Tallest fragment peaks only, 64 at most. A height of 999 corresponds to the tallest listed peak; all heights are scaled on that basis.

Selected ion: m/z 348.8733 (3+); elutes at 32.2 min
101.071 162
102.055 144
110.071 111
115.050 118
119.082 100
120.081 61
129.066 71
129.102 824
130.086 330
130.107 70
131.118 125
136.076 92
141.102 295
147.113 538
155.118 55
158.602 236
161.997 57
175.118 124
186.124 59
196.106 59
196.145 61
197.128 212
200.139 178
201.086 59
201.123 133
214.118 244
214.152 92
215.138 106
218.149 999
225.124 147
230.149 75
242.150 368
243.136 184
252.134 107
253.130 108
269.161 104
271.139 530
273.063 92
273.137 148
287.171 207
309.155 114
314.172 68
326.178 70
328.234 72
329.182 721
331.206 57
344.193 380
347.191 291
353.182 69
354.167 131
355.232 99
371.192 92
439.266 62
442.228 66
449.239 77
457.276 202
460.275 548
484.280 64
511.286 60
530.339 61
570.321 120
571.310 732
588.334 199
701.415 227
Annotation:
  147.113 y1 +K
  218.149 y2 +A
  347.191 y3 +E
  460.275 y4 +L
  588.334 y5 +Q
  701.415 y6 +I
  344.193 b2 +TK(gg)
  457.276 b3 +I
  129.102 y1-H2O
  130.086 y1-NH3
  200.139 y2-H2O
  201.123 y2-NH3
  329.182 y3-H2O
  570.321 y5-H2O
  571.310 y5-NH3
  326.178 b2-H2O
  439.266 b3-H2O
  201.086 int EA
  242.150 int IQ
  314.172 int LEA
  353.182 int QLE-H2O
  355.232 int IQL
  371.192 int QLE
  442.228 int QLEA
  101.071 imm. Q
  102.055 imm. E
  130.107 y1-H2O M+1
Rank 1: TK(gg)IQLEAK
ID confidence: 99%
Other possibilities: nothing close
Mods: a diglycine remnant of ubiquitin on K2 | Theoretical neutral mass: 1043.5975 Da | Share of listed intensity explained: 63% | Precursor neutral mass: 1043.598 Da

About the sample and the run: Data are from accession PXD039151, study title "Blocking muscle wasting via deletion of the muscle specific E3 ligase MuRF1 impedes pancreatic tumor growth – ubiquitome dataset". The origin of the sample is Mus musculus. The sample: material: tibialis anterior muscle (pooled); extract: diGly (K-ε-GG) ubiquitin remnant peptide enrichment. The sample was digested using trypsin. Setup: Orbitrap Fusion Lumos, HCD.